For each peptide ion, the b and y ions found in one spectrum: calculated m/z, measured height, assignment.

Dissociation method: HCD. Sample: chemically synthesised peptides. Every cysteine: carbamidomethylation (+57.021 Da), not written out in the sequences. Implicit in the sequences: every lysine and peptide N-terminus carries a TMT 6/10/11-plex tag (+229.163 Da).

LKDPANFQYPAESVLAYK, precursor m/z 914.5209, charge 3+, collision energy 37
343.254(6) (b1)
350.760(2) (b2++)
376.276(35) (y1)
408.273(97) (b3++)
456.800(2) (b4++)
492.318(12) (b5++)
539.339(47) (y2)
549.340(54) (b6++)
603.850(1) (y9++)
610.376(53) (y3)
622.874(46) (b7++)
685.382(1) (y10++)
686.903(100) (b8++)
700.512(6) (b2)
723.460(48) (y4)
768.435(27) (b9++)
815.539(43) (b3)
822.529(12) (y5)
852.480(3) (b11++)
909.561(20) (y6)
917.001(3) (b12++)
960.517(2) (b13++)
983.629(4) (b5)
1038.603(9) (y7)
1097.672(10) (b6)
1109.640(7) (y8)
1206.693(33) (y9)
1244.740(7) (b7)
1369.756(4) (y10)
1372.799(10) (b8)
1535.862(5) (b9)

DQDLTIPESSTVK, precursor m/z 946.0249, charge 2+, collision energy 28
345.197(19) (b1)
376.276(42) (y1)
473.256(8) (b2)
475.344(9) (y2)
576.392(7) (y3)
588.283(61) (b3)
663.424(6) (y4)
701.367(19) (b4)
750.456(14) (y5)
802.414(39) (b5)
879.498(2) (y6)
915.498(75) (b6)
976.551(100) (y7)
1089.635(9) (y8)
1141.594(4) (b8)
1190.683(8) (y9)
1303.767(11) (y10)
1546.853(1) (y12)

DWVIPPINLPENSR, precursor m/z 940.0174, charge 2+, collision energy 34
175.119(3) (y1)
262.151(1) (y2)
345.197(26) (b1)
376.194(5) (y3)
531.276(31) (b2)
568.807(9) (y10++)
630.345(72) (b3)
743.429(74) (b4)
829.416(3) (y7)
840.482(2) (b5)
942.500(1) (y8)
1039.553(9) (y9)
1050.619(1) (b7)
1136.606(100) (y10)
1164.661(1) (b8)
1249.690(18) (y11)
1277.745(2) (b9)
1348.758(7) (y12)
1534.838(7) (y13)

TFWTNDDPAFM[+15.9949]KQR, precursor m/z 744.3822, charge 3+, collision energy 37
175.119(33) (y1)
303.178(10) (y2)
330.721(10) (y3++)
331.218(62) (b1)
478.286(67) (b2)
561.818(81) (y7++)
619.332(5) (y8++)
660.435(5) (y3)
664.366(43) (b3)
765.413(19) (b4)
879.456(10) (b5)
994.483(33) (b6)
1109.510(100) (b7)

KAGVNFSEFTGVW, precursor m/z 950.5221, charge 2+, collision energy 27
205.097(8) (y1)
304.166(5) (y2)
462.235(3) (y4)
538.337(4) (b6++)
581.853(4) (b7++)
587.428(4) (b1)
609.303(2) (y5)
646.374(29) (b8++)
658.465(2) (b2)
719.908(35) (b9++)
770.432(46) (b10++)
798.943(100) (b11++)
814.555(3) (b4)
848.477(95) (b12++)
928.598(2) (b5)
1075.666(2) (b6)
1162.698(1) (b7)
1291.741(3) (b8)
1438.809(1) (b9)

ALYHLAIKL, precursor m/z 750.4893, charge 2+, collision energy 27
301.207(25) (b1)
414.291(43) (b2)
489.360(34) (y2)
577.355(52) (b3)
600.389(7) (y8++)
602.444(22) (y3)
673.481(48) (y4)
684.942(100) (b8++)
714.414(37) (b4)
786.565(40) (y5)
827.498(34) (b5)
898.535(20) (b6)
923.624(45) (y6)
1011.619(18) (b7)
1086.687(27) (y7)
1199.771(12) (y8)

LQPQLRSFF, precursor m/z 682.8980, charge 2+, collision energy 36
166.086(13) (y1)
313.155(11) (y2)
343.254(79) (b1)
471.313(97) (b2)
483.308(28) (b6++)
526.824(13) (b7++)
556.288(6) (y4)
568.366(3) (b3)
669.372(7) (y5)
696.424(41) (b4)
809.508(20) (b5)
894.483(100) (y7)
1022.542(53) (y8)

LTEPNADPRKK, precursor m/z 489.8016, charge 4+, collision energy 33
329.567(100) (y4+++)
343.254(1) (b1)
461.954(3) (y8+++)
493.847(2) (y4++)
573.345(4) (b3)
970.504(9) (b7)

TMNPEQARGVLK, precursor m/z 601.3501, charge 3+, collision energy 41
331.218(29) (b1)
376.276(48) (y1)
401.279(3) (y5++)
436.798(5) (y6++)
462.258(29) (b2)
489.360(39) (y2)
500.827(24) (y7++)
576.301(100) (b3)
579.300(8) (b8++)
588.428(11) (y3)
607.811(5) (b9++)
613.875(26) (y9++)
645.450(46) (y4)
657.345(7) (b10++)
670.896(10) (y10++)
673.354(4) (b4)
713.887(4) (b11++)
736.416(19) (y11++)
802.397(30) (b5)
930.455(11) (b6)
1001.492(5) (b7)
1226.742(11) (y9)
1313.683(3) (b10)

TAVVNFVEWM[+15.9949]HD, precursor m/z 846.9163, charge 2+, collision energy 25
271.104(100) (y2)
331.218(9) (b1)
402.255(8) (b2)
418.139(35) (y3)
501.323(11) (b3)
600.392(15) (b4)
604.218(33) (y4)
714.435(14) (b5)
733.261(21) (y5)
780.398(54) (b11++)
832.329(7) (y6)
861.503(27) (b6)
960.572(45) (b7)
979.398(7) (y7)
1089.614(86) (b8)
1093.441(6) (y8)
1192.509(7) (y9)
1275.693(34) (b9)
1422.729(43) (b10)

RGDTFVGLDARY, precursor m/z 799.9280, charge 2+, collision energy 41
182.081(9) (y1)
338.182(5) (y2)
386.271(15) (b1)
409.219(100) (y3)
443.293(3) (b2)
453.256(4) (b6++)
481.766(10) (b7++)
538.309(3) (b8++)
558.320(26) (b3)
595.822(22) (b9++)
631.341(3) (b10++)
659.367(5) (b4)
694.352(3) (y6)
709.391(5) (b11++)
806.436(4) (b5)
905.504(3) (b6)
962.526(9) (b7)
1041.536(8) (y9)
1075.610(2) (b8)
1190.637(18) (b9)
1213.585(4) (y11)

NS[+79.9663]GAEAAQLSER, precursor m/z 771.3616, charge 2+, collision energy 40
175.119(100) (y1)
304.162(10) (y2)
344.213(58) (b1)
391.194(16) (y3)
504.278(15) (y4)
511.211(5) (b2)
568.233(3) (b3)
632.336(7) (y5)
639.270(8) (b4)
703.373(12) (y6)
768.313(14) (b5)
774.410(34) (y7)
839.350(9) (b6)
903.453(9) (y8)
910.387(7) (b7)
974.490(6) (y9)
1031.512(32) (y10)
1038.445(5) (b8)
1367.604(1) (b11)